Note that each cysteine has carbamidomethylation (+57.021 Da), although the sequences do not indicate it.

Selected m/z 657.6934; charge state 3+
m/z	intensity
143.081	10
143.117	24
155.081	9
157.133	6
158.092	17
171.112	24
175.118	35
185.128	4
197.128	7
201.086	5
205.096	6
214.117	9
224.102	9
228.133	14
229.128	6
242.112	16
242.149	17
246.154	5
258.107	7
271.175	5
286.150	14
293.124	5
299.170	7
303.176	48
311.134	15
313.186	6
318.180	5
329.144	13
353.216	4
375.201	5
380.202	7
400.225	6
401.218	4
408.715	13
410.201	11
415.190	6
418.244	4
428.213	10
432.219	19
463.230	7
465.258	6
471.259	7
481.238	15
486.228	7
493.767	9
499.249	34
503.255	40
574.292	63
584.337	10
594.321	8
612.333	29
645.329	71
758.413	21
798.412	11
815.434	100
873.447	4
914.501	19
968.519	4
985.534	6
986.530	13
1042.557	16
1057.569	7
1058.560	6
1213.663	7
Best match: AVMIGLAK(carb)AGSLGEIDINR
Conf.: 30%
Neutral mass: 1970.058 Da
Fragment assignments: 175.118 (y1 +R), 380.202 (y6²⁺), 408.715 (y7²⁺ +G), 465.258 (y8²⁺ +L), 171.112 (b2 +AV), 1042.557 (b11), 158.092 (y1-NH3), 798.412 (y7-H2O), 143.117 (a2)

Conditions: Peptides were produced with trypsin as the protease. Fragmentation type: HCD.